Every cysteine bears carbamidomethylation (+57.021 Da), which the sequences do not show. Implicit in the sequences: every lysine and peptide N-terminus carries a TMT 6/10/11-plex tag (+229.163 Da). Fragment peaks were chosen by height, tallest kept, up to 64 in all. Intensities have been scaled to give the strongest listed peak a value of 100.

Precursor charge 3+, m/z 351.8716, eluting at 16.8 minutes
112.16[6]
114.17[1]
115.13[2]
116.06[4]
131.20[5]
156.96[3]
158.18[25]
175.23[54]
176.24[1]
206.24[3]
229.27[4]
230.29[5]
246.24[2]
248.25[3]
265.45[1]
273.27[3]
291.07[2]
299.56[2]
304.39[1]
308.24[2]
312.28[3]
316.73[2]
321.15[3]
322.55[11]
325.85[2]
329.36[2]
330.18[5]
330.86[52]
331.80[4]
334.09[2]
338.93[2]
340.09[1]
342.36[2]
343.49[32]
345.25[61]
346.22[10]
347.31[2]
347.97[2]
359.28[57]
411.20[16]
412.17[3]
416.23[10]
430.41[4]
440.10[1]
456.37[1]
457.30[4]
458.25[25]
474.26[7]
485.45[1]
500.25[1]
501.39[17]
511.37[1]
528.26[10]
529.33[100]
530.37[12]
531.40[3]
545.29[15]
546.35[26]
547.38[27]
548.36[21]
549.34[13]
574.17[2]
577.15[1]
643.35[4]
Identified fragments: 175.23 y1, 312.28 y2, 411.20 y3, 359.28 b1, 643.35 b4, 322.55 b4 2+, 158.18 y1-NH3, 412.17 y3 iso1
Ranking:
1. ENGIVHR, good
Modified residues: only the fixed ones
Elemental formula: C42[13C]4H77N14[15N]O13
Share of listed intensity explained: 24%
Bond coverage: 4 of 6
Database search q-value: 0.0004
Stretches of unproven order: N2-I4

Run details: Material from Mus musculus was analysed. Lysates acetone precipitated, reduced, alkylated, trypsin digested, TMT labelled and mixed, high pH reversed-phase fractionated into 24 concatenated fractions; nanoLC C18 on Orbitrap Fusion Lumos in SPS-MS3 mode. Proteins were subjected to digestion with trypsin. Precursors were fragmented using CID. Fragment m/z values are accurate only to about 0.5.